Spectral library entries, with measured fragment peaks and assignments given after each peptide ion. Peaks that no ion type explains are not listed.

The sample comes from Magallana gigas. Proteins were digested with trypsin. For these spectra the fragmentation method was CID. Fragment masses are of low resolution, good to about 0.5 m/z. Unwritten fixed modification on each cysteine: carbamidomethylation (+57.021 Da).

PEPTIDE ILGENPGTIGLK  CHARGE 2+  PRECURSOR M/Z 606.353
199.1,141(a2) 227.2,145(b2) 243.1,76(y2-NH3) 317.3,100(y3) 413.3,98(b4 or y4-NH3)
430.4,50(y4) 493.4,118(y10++) 510.3,96(b5-NH3) 527.3,209(b5) 528.3,65(b5 M+1)
550.0,412(y11++) 588.4,195(y6) 597.6,452(p-H2O++) 685.4,490(y7) 686.5,223(y7 M+1)
799.5,296(y8) 800.5,163(y8 M+1) 928.5,61(y9) 985.5,999(y10) 986.5,543(y10 M+1)
1065.6,47(b11)
Est. probability: 0.99